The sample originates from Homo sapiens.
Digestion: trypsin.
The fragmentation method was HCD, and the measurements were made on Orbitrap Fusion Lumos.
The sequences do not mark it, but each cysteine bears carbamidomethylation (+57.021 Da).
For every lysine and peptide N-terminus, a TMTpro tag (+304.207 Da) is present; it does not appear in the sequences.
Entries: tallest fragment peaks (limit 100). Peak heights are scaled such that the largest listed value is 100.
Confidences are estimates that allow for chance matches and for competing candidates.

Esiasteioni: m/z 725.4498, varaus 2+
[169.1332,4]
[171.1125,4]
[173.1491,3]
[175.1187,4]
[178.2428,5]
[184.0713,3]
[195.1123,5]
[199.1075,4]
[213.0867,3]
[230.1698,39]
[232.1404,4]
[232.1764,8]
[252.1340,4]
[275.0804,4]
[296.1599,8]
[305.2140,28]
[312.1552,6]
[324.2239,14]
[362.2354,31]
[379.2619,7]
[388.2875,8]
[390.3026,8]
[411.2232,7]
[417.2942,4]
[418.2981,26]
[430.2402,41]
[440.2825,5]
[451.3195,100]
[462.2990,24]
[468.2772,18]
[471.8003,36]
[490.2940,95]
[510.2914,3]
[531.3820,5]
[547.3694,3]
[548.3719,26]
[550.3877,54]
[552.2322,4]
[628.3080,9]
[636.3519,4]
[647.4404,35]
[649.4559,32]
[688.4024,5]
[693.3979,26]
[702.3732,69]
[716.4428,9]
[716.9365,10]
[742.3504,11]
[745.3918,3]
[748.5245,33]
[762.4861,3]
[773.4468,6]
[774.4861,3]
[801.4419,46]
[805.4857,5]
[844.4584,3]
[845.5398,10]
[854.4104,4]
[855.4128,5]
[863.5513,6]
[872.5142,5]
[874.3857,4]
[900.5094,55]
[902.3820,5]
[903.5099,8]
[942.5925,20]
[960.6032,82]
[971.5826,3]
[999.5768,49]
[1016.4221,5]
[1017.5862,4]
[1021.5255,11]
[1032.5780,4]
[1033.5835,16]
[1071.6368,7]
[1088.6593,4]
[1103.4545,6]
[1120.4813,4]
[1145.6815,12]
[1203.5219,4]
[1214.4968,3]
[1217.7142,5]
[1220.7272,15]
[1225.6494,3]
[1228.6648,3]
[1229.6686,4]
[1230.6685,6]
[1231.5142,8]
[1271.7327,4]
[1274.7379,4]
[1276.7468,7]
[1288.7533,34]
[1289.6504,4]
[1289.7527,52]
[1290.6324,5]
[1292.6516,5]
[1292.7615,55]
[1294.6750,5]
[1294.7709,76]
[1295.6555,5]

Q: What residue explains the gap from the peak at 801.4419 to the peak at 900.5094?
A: The gap comes to 99.0675. The residue that fits is valine (V), residue mass 99.0684.

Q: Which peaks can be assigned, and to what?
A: 213.0867 (PD internal), 305.2140 (cleaved tag), 312.1552 (PDV internal), 362.2354 (b1+), 411.2232 (PDVV internal), 451.3195 (y1+), 462.2990 (a2+), 471.8003 (y6-H2O++), 490.2940 (b2+), 510.2914 (PDVVV internal), 550.3877 (y2+), 649.4559 (y3+), 702.3732 (b4+), 716.4428 (p-H2O++), 716.9365 (p-NH3++), 748.5245 (y4+), 773.4468 (a5+), 801.4419 (b5+), 845.5398 (y5-H2O+), 863.5513 (y5+), 872.5142 (a6+), 900.5094 (b6+), 942.5925 (y6-H2O+), 960.6032 (y6+), 971.5826 (a7+), 999.5768 (b7+), 1071.6368 (y7-NH3+), 1088.6593 (y7+)

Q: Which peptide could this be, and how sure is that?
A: {"GQPDVVVK": 0.99}

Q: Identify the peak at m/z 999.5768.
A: The peak at m/z 999.5768 is the ion b7+, which here means the first 7 residues (GQPDVVV), charge 1+.

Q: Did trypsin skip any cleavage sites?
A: No missed sites.

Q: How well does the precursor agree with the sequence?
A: theoretical_mz=725.4497; error=+0.2 ppm.

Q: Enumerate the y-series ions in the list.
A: y1, y2, y3, y4, y5, y6 and y7.